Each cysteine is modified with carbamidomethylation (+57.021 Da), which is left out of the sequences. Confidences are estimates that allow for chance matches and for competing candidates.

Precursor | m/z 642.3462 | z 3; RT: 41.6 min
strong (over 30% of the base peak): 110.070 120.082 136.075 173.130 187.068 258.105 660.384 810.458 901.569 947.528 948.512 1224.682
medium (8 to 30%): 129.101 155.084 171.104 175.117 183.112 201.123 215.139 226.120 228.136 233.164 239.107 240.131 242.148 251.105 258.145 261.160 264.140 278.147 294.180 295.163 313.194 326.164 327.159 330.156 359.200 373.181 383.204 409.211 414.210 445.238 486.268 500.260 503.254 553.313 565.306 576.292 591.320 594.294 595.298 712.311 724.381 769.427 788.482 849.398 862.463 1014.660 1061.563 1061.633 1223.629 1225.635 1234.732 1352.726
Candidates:
- FLDNGGSGYILKPQFLR	0.90
Modifications: none; Error: -2.0 ppm; Matched intensity: 23%; Bonds covered: 7 of 16; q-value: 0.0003; Source protein: Phosphoinositide phospholipase C (PLCZ1, G1TU75); Observed mass: 1924.017 Da; Order not fixed by the main ion series: F1-L2, D3-S7, G8-Y9, P13-L16
Peak labels: y1+ (175.117) | y5+ (660.384) | y6+ (788.482) | y7+ (901.569) | y8+ (1014.660) | y10+ (1234.732) | b2+ (261.160) | a2+ (233.164) | internal PQFL (486.268) | immonium F (120.082) | immonium Y (136.075)

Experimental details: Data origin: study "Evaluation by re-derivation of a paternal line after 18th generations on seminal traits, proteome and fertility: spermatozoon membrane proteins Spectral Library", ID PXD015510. The sample derives from Oryctolagus cuniculus cuniculus. The study asks whether 18 generations of selection for daily growth in a paternal rabbit line changed seminal traits, seminal plasma and sperm proteome, and fertility, comparing two groups re-derived from vitrified embryos. This dataset is the spectral library for spermatozoon membrane proteins, built from a pool of all membrane samples. Experimental condition: strain: paternal line R; material: spermatozoa. Digestion was done with trypsin. The instrument was TripleTOF 5600.